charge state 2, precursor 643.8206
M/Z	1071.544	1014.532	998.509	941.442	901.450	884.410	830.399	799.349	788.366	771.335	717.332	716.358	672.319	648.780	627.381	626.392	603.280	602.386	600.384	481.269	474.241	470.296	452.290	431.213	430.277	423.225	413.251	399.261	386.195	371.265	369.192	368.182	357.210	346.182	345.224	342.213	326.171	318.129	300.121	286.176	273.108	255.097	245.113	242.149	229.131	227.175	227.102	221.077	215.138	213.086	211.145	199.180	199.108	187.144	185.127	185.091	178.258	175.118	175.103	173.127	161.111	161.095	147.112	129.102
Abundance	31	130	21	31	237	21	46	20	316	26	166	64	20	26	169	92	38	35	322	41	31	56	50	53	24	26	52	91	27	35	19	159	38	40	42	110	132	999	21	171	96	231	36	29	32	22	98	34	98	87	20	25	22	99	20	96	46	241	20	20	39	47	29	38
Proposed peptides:
1) [Acetyl]-TEILANEQGNR, 80%
Precursor neutral mass: 1285.627 Da
Identified fragments: 175.118 (y1) | 245.113 (a2) | 255.097 (b2-H2O) | 273.108 (b2) | 346.182 (y3) | 368.182 (b3-H2O) | 386.195 (b3) | 474.241 (y4) | 481.269 (b4-H2O) | 603.280 (y5) | 717.332 (y6) | 771.335 (y7-NH3) | 788.366 (y7) | 884.410 (y8-NH3) | 901.450 (y8) | 941.442 (b8) | 1014.532 (y9)

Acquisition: Sample conditions: organism: Saccharomyces cerevisiae. Peptides were generated by digestion with trypsin. Fragmentation by HCD.